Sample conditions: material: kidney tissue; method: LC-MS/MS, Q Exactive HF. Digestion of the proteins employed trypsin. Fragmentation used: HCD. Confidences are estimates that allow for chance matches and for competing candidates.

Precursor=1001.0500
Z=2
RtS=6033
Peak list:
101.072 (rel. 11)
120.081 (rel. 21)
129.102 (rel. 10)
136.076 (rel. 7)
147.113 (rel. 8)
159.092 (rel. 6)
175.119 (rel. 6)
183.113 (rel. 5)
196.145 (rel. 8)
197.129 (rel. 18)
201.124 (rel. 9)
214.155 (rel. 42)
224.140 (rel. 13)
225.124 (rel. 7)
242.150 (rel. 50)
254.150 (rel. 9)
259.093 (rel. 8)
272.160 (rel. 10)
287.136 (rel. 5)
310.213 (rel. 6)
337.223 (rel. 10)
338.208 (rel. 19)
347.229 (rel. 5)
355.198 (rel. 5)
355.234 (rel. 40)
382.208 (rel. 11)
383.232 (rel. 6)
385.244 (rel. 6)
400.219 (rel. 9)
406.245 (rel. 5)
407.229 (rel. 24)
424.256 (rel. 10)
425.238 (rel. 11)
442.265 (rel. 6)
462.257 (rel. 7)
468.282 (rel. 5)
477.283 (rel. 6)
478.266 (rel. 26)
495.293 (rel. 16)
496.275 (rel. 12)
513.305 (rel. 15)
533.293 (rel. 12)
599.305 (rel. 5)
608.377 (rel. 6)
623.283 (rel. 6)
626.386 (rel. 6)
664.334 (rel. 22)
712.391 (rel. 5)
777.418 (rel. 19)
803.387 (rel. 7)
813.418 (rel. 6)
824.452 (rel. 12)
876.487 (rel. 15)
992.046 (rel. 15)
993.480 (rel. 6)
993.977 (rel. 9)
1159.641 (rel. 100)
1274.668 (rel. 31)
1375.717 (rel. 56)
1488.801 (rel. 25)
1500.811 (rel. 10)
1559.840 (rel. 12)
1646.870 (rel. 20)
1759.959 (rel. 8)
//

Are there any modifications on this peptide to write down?
No, nothing to report.

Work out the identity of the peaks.
147.11: y1, 347.23: y3, 462.26: y4, 533.29: y5, 664.33: y6, 777.42: y7, 876.49: y8, 1159.64: y11, 1274.67: y12, 1375.72: y13, 1488.80: y14, 1559.84: y15, 1646.87: y16, 1759.96: y17, 242.15: b2, 355.23: b3, 442.27: b4, 513.31: b5, 626.39: b6, 129.10: y1-H2O, 224.14: b2-H2O, 225.12: b2-NH3, 337.22: b3-H2O, 338.21: b3-NH3, 424.26: b4-H2O, 425.24: b4-NH3, 495.29: b5-H2O, 496.28: b5-NH3, 608.38: b6-H2O, 824.45: b8-H2O, 101.07: a1, 214.16: a2, 992.05: precursor-H2O++, 183.11: LS-H2O internal, 201.12: LS internal, 254.15: LSA-H2O internal, 272.16: LSA internal, 383.23: PSVV internal, 385.24: LLSA internal

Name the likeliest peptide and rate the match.
QLLSALTDPSVVIMADSLK [99%]

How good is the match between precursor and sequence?
The calculated m/z is 1001.0505, so the error is -0.5 ppm.

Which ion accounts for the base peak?
The peak at m/z 1159.641 is y11: the last 11 residues (PSVVIMADSLK), charge 1+.

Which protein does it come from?
Oxysterol-binding protein-related protein 5 (OSBPL5, Q9H0X9), residues 116 to 134.